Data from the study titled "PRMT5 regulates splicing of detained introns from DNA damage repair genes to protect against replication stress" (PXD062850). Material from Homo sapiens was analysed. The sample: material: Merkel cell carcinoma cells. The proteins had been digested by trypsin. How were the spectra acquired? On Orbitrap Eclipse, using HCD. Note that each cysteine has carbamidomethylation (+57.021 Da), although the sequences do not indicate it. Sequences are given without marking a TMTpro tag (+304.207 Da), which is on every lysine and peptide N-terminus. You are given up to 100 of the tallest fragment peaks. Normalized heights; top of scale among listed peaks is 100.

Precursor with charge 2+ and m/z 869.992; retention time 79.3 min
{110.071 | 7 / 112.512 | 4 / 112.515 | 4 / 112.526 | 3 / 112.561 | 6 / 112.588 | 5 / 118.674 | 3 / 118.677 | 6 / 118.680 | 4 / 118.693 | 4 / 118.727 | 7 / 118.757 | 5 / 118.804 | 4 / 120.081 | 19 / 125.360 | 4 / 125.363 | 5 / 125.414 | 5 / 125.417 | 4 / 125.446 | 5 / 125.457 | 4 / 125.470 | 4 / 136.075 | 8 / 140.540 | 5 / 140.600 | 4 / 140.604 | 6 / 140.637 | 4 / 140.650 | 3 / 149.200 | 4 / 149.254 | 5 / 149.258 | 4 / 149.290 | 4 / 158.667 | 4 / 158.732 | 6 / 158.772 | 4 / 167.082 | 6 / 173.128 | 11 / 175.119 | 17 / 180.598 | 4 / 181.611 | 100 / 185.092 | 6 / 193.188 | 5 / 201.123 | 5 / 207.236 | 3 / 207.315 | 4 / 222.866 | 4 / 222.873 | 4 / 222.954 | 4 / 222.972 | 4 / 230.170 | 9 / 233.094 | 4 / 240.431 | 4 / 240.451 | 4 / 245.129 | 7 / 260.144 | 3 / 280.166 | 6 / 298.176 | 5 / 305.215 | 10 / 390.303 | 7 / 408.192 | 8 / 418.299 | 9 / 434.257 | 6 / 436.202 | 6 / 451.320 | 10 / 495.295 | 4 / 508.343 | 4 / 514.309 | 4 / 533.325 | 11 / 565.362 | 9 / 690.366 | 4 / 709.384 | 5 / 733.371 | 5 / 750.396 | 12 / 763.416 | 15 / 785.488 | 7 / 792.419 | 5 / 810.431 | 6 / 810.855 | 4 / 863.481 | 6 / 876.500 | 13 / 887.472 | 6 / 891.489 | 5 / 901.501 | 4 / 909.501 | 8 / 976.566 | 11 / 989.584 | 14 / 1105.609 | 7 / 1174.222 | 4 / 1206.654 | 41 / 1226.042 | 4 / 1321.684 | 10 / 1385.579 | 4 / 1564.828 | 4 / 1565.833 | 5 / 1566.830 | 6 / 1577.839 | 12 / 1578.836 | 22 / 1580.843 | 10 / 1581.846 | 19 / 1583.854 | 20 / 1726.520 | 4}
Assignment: IDTEILPSLFMR
Assignment confidence: 99%
Other candidates: none found
Mods: only the fixed ones
Monoisotopic mass: 1737.9660 Da
Explained intensity: 29%
Bonds covered: 7 of 11
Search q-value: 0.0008
Protein's organism: Homo sapiens
Precursor neutral mass: 1737.969 Da
Assigned peaks:
175.119 → y1+
750.396 → y6+
863.481 → y7+
976.566 → y8+
1105.609 → y9+
1206.654 → y10+
1321.684 → y11+
418.299 → b1+
533.325 → b2+
763.416 → b4+
876.500 → b5+
989.584 → b6+
436.202 → y3-NH3+
733.371 → y6-NH3+
390.303 → a1+
280.166 → int LPS-H2O
298.176 → int LPS
120.081 → immonium F
305.215 → whole tag